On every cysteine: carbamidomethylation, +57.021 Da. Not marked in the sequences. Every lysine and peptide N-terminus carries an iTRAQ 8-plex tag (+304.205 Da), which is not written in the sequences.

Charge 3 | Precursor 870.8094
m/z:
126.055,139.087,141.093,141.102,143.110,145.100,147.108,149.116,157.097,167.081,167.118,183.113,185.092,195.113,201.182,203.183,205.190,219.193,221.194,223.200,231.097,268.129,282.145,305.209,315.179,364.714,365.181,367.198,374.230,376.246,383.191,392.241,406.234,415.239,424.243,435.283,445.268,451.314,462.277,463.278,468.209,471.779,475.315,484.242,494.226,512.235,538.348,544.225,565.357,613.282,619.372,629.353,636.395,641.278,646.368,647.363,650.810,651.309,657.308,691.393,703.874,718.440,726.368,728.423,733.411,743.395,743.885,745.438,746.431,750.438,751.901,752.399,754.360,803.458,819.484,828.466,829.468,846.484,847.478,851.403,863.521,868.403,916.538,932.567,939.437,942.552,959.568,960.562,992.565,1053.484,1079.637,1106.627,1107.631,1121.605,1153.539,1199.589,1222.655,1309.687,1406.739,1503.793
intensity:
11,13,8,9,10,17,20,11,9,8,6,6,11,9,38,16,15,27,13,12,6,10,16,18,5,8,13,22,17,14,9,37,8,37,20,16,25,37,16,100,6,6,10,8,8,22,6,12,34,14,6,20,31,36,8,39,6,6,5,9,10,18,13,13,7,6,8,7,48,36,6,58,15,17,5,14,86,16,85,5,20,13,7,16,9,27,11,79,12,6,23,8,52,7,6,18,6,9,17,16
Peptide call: SAPSVTLFPPSTEELNANK 0.99
Elemental formula: C102[13C]14H188N28[15N]2O37
Precursor mass error: -3.8 ppm
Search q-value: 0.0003
Neutral mass: 2609.406 Da
Fragment matches: 451.314 y1 +K | 565.357 y2 +N | 636.395 y3 +A | 750.438 y4 +N | 863.521 y5 +L | 992.565 y6 +E | 1121.605 y7 +E | 1222.655 y8 +T | 1309.687 y9 +S | 1406.739 y10 +P | 703.874 y10²⁺ | 1503.793 y11 +P | 752.399 y11²⁺ | 392.241 b1 +S | 463.278 b2 +A | 647.363 b4 +PS | 746.431 b5 +V | 847.478 b6 +T | 960.562 b7 +L | 1107.631 b8 +F | 619.372 y3-NH3 | 733.411 y4-NH3 | 743.395 y11-H2O²⁺ | 743.885 y11-NH3²⁺ | 445.268 b2-H2O | 629.353 b4-H2O | 728.423 b5-H2O | 829.468 b6-H2O | 942.552 b7-H2O | 435.283 a2 | 718.440 a5 | 819.484 a6 | 932.567 a7 | 1079.637 a8 | 157.097 internal PS-CO | 167.081 internal PS-H2O | 167.118 internal PP-CO | 185.092 internal PS | 195.113 internal PP | 231.097 internal TE | 282.145 internal PPS | 383.191 internal PPST | 512.235 internal PPSTE | 544.225 internal PSTEE | 641.278 internal PPSTEE | 657.308 internal PSTEEL | 305.209 tag ion

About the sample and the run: The sample is from Capra hircus. Sample conditions: strain: Anhui white goat; material: ovary; itraq mix: prepubertal and pubertal ovaries. Enzymatic digestion was performed using trypsin. Acquired on Q Exactive HF.